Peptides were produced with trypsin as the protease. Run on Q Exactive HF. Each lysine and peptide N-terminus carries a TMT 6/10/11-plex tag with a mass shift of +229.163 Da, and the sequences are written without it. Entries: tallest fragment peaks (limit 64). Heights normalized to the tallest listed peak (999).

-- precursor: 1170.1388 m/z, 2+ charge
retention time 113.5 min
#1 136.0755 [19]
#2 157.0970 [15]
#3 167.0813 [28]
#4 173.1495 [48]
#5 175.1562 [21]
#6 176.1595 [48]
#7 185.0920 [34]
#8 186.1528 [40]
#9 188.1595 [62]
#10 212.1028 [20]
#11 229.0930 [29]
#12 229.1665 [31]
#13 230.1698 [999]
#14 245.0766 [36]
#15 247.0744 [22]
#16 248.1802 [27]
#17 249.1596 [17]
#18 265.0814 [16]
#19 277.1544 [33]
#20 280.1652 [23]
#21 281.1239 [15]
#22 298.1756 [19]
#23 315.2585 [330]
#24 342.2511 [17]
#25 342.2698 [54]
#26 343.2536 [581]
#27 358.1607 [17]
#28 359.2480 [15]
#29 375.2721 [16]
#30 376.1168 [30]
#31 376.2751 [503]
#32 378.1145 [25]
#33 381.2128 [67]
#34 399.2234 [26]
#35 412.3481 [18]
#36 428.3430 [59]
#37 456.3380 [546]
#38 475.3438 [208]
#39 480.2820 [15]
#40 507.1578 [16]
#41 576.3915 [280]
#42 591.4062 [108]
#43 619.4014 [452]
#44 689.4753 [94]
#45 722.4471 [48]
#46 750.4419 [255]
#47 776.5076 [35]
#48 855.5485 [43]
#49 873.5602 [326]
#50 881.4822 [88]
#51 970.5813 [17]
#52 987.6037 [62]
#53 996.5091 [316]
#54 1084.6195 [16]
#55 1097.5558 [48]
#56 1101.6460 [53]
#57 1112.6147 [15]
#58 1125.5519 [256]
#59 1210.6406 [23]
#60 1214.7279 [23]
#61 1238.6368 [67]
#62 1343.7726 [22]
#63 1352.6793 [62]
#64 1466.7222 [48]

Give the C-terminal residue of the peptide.
Lysine, i.e. K.

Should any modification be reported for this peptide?
Nope.

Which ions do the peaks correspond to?
* 376.2751 = y1 +K
* 475.3438 = y2 +V
* 576.3915 = y3 +T
* 689.4753 = y4 +L
* 776.5076 = y5 +S
* 873.5602 = y6 +P
* 987.6037 = y7 +N
* 1101.6460 = y8 +N
* 1214.7279 = y9 +I
* 1343.7726 = y10 +E
* 343.2536 = b1 +I
* 456.3380 = b2 +L
* 619.4014 = b3 +Y
* 750.4419 = b4 +M
* 881.4822 = b5 +M
* 996.5091 = b6 +D
* 1125.5519 = b7 +E
* 1238.6368 = b8 +I
* 1352.6793 = b9 +N
* 1466.7222 = b10 +N
* 359.2480 = y1-17
* 855.5485 = y6-18
* 970.5813 = y7-17
* 1084.6195 = y8-17
* 315.2585 = a1
* 428.3430 = a2
* 591.4062 = a3
* 722.4471 = a4
* 1097.5558 = a7
* 1210.6406 = a8
* 157.0970 = internal-PS-28
* 167.0813 = internal-PS-18
* 185.0920 = internal-PS
* 212.1028 = internal-NP
* 229.0930 = internal-NN
* 245.0766 = internal-DE
* 247.0744 = internal-MD
* 249.1596 = internal-LY-28
* 277.1544 = internal-LY
* 280.1652 = internal-PSL-18
* 298.1756 = internal-PSL
* 358.1607 = internal-DEI
* 376.1168 = internal-MDE
* 378.1145 = internal-MMD
* 399.2234 = internal-PSLT
* 507.1578 = internal-MMDE
* 136.0755 = Y immonium
* 230.1698 = cleaved tag

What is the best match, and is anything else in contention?
ILYMMDEINNPSLTVK (prob. 0.99)

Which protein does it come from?
Cytochrome c oxidase subunit 2 (MT-CO2, P48660), residues 83 to 98; it is shared, with other genes numbering 3.

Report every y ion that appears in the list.
y1, y2, y3, y4, y5, y6, y7, y8, y9 and y10.